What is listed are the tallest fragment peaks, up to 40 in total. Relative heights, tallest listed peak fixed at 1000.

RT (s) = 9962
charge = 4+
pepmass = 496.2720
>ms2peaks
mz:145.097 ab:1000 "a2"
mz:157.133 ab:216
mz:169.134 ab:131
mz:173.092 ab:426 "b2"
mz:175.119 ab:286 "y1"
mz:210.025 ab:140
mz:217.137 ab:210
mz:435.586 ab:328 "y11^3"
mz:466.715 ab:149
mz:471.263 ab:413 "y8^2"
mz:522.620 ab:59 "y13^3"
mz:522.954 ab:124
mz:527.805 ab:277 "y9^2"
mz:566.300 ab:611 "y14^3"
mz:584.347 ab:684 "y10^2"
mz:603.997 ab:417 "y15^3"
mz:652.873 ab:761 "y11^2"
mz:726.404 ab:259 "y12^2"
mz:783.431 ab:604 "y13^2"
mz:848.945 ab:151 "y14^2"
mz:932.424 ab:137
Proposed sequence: TAIMNFHLLPGDRLVER - firm
Modified residues: none; Molecular formula: C88H144N26O24S; Mass error: +1.1 ppm; Matched intensity: 85%; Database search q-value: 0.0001; Source protein: Transcriptional regulator, GntR family (PP_3649, Q88GR9); Neutral mass: 1981.059 Da; Stretches of unproven order: T1-A2, P10-E16

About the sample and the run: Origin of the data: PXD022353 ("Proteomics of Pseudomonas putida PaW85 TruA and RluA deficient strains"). The sample under study is from Pseudomonas putida KT2440. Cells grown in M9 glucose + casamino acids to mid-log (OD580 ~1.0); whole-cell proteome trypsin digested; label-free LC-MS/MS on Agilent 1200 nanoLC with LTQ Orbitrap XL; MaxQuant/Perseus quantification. Peptides were generated by digestion with trypsin. The instrument in this experiment was LTQ Orbitrap XL.